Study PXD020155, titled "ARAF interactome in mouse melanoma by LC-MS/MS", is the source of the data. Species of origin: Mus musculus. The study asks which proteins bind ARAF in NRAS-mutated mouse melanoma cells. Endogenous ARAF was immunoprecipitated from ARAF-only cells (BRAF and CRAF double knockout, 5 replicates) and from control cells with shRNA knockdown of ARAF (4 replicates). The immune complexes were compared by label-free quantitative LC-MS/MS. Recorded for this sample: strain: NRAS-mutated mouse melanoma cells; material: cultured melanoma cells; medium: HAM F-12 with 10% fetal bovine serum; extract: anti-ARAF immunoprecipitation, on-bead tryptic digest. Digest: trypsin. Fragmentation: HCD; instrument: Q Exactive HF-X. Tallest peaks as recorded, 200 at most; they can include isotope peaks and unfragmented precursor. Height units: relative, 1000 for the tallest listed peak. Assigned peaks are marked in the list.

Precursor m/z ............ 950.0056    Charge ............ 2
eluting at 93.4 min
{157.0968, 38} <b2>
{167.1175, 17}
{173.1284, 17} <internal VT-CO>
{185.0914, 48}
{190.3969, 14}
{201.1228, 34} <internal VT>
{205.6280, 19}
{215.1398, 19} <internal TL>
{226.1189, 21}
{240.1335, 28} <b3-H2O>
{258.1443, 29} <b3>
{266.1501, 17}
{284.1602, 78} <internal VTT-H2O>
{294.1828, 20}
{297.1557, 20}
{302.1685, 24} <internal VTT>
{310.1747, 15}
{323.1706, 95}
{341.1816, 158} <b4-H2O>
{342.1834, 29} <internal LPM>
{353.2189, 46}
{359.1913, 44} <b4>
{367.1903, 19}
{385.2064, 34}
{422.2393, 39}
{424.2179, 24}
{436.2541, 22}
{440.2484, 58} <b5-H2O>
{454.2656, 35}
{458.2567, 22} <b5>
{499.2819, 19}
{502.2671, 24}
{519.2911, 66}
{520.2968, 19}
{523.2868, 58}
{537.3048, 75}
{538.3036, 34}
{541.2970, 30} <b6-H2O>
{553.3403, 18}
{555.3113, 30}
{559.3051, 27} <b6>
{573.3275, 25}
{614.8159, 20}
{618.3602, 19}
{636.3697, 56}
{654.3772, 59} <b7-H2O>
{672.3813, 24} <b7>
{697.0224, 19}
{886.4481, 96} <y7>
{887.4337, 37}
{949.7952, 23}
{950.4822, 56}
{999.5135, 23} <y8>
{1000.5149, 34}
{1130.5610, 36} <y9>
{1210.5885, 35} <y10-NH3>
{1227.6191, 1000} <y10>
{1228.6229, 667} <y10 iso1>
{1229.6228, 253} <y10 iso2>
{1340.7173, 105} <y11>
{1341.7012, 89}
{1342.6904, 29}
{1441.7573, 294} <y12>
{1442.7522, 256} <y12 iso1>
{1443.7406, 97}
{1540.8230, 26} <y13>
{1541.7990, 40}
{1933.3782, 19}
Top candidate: GVTTVTLPMIFNSSYLR
Confidence: 99%
Calculated mass: 1897.9972 Da
Intensity explained: 71%
Bonds covered: 9 of 16
Protein match: E3 ubiquitin-protein ligase MYCBP2 (Mycbp2, Q7TPH6)
Residues: 4210-4226
Precursor neutral mass: 1897.997 Da